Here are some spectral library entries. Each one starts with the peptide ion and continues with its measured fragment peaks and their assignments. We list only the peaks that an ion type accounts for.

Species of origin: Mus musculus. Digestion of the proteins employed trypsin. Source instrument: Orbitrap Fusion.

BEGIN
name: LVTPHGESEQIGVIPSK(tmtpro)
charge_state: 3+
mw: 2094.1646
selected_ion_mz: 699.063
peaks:
110.072 0.038 [imm H];
157.098 0.087 [internal GV];
185.166 0.146 [a2];
213.161 0.098 [b2];
235.120 0.092 [internal PH];
305.216 0.103 [whole tag];
318.208 0.280 [y3^2];
451.323 0.241 [y1];
538.354 0.518 [y2];
635.408 1.000 [y3];
734.385 0.077 [b7];
932.447 0.053 [b9-H2O];
950.461 0.142 [b9];
1078.521 0.293 [b10];
1248.626 0.152 [b12]
END
Probability: 99%

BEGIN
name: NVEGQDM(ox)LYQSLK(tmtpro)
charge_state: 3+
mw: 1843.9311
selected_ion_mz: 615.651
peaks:
136.076 0.730 [imm Y];
186.088 0.056 [internal GQ];
186.124 0.732 [a2];
197.092 0.051 [b2-NH3];
214.119 0.243 [b2];
244.094 0.045 [internal QD];
263.070 0.160 [internal DM(ox)];
292.131 0.057 [internal YQ];
301.115 0.073 [internal GQD];
305.216 0.092 [whole tag];
326.135 0.037 [b3-NH3];
343.161 0.082 [b3];
376.154 0.064 [internal DM(ox)L];
381.247 0.049 [y4-H2O^2];
430.157 0.064 [internal EGQD];
448.152 0.042 [internal GQDM(ox)];
451.321 1.000 [y1];
564.406 0.336 [y2];
633.426 0.080 [y3-H2O];
643.271 0.111 [b6];
651.438 0.503 [y3];
761.484 0.079 [y4-H2O];
762.471 0.184 [y4-NH3];
772.295 0.051 [b7-H2O];
779.497 0.152 [y4];
790.305 0.087 [b7];
942.559 0.069 [y5]
END
Probability: 99%

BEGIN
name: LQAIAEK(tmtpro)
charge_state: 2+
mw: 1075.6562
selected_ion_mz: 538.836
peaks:
157.134 0.127 [internal AI-CO];
172.108 0.032 [internal QA-CO];
173.093 0.013 [internal AE-CO];
183.077 0.010 [internal AE-H2O];
185.129 0.073 [internal AI];
200.104 0.075 [internal QA];
201.088 0.032 [internal AE];
214.156 0.036 [a2];
225.124 0.211 [b2-NH3];
242.151 1.000 [b2];
256.166 0.034 [internal AIA];
285.193 0.012 [a3];
295.177 0.041 [b3-H2O];
296.162 0.100 [b3-NH3];
305.216 0.074 [whole tag];
313.188 0.650 [b3];
384.225 0.029 [internal QAIA];
451.322 0.403 [y1];
473.290 0.018 [y6-H2O^2];
562.354 0.058 [y2-H2O];
580.364 0.314 [y2];
633.391 0.017 [y3-H2O];
651.401 0.700 [y3];
764.486 0.178 [y4];
835.523 0.237 [y5];
946.556 0.018 [y6-NH3]
END
Probability: 95%

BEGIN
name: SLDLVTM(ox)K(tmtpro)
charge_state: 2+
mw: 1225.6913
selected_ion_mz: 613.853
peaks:
173.129 0.416 [a2];
183.113 0.021 [b2-H2O];
185.165 0.051 [internal LV-CO];
201.124 0.508 [b2];
213.161 0.019 [internal LV];
229.119 0.132 [internal LD];
249.091 0.014 [internal TM(ox)];
296.197 0.013 [internal LVT-H2O];
298.141 0.044 [b3-H2O];
305.215 0.075 [whole tag];
314.209 0.011 [internal LVT];
316.151 1.000 [b3];
328.187 0.024 [internal DLV];
342.203 0.023 [internal LDL];
390.736 0.015 [y4-H2O^2];
401.241 0.085 [a4];
411.225 0.027 [b4-H2O];
429.236 0.084 [b4];
451.321 0.334 [y1];
534.359 0.154 [y2-CH4SO];
598.357 0.094 [y2];
635.406 0.462 [y3-CH4SO];
699.404 0.236 [y3];
734.474 0.144 [y4-CH4SO];
798.473 0.052 [y4]
END
Probability: 99%